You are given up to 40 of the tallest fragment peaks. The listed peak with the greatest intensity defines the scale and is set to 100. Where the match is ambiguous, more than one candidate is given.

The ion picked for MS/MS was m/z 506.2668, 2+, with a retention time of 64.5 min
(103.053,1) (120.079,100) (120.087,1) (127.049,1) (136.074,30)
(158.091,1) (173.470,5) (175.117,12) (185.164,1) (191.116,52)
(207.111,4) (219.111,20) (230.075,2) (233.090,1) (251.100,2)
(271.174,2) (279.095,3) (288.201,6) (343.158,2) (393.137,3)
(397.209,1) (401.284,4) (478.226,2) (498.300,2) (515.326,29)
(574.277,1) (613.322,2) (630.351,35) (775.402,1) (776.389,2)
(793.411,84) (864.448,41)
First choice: FAYDNLIR (99%)
Modified residues: none
Formula: C47H70N12O13
Calculated mass: 1010.5185 Da
Error: +0.5 ppm
Intensity explained: 96%
Order not fixed by the main ion series: none
Fragment assignments: 120.079 immonium F; 136.074 immonium Y; 158.091 y(1)-NH3; 175.117 y(1); 191.116 a(2); 219.111 b(2); 230.075 int. DN; 251.100 int. YD-CO; 271.174 y(2)-NH3; 279.095 int. YD; 288.201 y(2); 343.158 int. DNL; 393.137 int. YDN; 397.209 y(6)^2+; 401.284 y(3); 498.300 y(4)-NH3; 515.326 y(4); 613.322 y(5)-NH3; 630.351 y(5); 775.402 y(6)-H2O; 776.389 y(6)-NH3; 793.411 y(6); 864.448 y(7)

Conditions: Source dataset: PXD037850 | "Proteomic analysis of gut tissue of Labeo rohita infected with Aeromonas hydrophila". In terms of species, the sample is from Labeo rohita. Sample conditions: material: intestine tissue; treatment: vehicle (PBS injection); time: 48 hours post infection. The protease here was trypsin. Instrument: Orbitrap Fusion (fragmentation by HCD).